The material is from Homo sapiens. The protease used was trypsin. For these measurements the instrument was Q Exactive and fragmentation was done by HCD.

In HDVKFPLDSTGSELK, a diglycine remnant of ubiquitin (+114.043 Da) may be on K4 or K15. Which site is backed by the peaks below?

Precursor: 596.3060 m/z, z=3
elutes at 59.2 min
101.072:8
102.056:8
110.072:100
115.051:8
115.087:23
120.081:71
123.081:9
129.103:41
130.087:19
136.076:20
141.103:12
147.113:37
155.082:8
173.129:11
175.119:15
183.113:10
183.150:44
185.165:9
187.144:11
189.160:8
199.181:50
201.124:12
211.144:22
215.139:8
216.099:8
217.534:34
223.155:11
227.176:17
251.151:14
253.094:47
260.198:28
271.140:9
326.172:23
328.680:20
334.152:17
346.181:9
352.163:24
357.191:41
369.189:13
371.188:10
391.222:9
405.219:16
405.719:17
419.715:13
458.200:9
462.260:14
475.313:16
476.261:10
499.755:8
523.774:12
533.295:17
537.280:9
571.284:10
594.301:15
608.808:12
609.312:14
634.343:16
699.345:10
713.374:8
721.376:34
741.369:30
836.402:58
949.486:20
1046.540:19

The site turns out to be K4: HDVK[+114.0429]FPLDSTGSELK. y_1+ at 147.113, y_7+ at 721.376 and y_8+ at 836.402 will fit K4 but will not fit K15.

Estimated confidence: 0.99
Matched peaks:
mz,ion
110.072,immonium H
120.081,immonium F
836.402,y_8+
253.094,b_2+
183.150,PL-CO internal
129.103,y_1-H2O+
147.113,y_1+
721.376,y_7+
741.369,b_5+
260.198,y_2+
352.163,b_3+
326.172,PLD internal
211.144,PL internal
949.486,y_9+
130.087,y_1-NH3+
1046.540,y_10+
533.295,y_5+
334.152,b_3-H2O+
634.343,y_6+
594.301,b_4+
419.715,b_6++
523.774,y_10++
371.188,b_5++
476.261,b_7++
102.056,immonium E
713.374,a_5+